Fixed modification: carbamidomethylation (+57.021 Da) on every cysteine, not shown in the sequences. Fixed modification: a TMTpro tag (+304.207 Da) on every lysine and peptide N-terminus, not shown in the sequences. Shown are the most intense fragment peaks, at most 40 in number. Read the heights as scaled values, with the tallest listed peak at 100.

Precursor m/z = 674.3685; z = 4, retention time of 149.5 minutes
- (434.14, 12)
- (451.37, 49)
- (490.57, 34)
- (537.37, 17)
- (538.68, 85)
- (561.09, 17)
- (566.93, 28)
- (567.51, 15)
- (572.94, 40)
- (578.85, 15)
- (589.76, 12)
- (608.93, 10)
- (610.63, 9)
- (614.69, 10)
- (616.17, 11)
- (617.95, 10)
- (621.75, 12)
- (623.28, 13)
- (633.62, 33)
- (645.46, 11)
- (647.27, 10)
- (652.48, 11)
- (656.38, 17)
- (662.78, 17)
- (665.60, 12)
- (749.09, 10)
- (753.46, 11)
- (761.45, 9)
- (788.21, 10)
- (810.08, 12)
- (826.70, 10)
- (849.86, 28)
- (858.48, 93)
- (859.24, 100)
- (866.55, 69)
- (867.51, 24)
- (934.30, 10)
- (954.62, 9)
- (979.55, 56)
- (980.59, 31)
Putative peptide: FLDGELPLDSFIDVYQSK
Confidence: 90%
Chemical formula: C113[13C]14H194N22[15N]4O37
Calculated monoisotopic mass: 2693.4449 Da
Precursor error: -0.0 ppm
Matched intensity: 37%
Protein: Vacuolar protein sorting-associated protein 37B (Vps37b, Q8R0J7)
Residues: 128-145
Measured neutral mass: 2693.445 Da
Order not fixed by the main ion series: F1-E5, D9-F11, D13-S17
Annotation: 451.37 y1 | 578.85 y7++ | 753.46 y10++ | 810.08 y11++ | 858.48 y12++ | 866.55 b5 | 826.70 b12++ | 537.37 a2 | 652.48 a3 or y8++ | 979.55 b6 or y14++ | 867.51 b5 13C

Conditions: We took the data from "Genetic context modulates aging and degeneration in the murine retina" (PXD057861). Sample: Mus musculus. Experimental condition: material: retina; mixed conditions: nine mouse strains at 4, 12 and 18 months, both sexes, plus pooled carrier channel. Protease: trypsin. Precursors were fragmented using CID; instrument: Orbitrap Eclipse. MS2 resolution: low (0.5 m/z tolerance).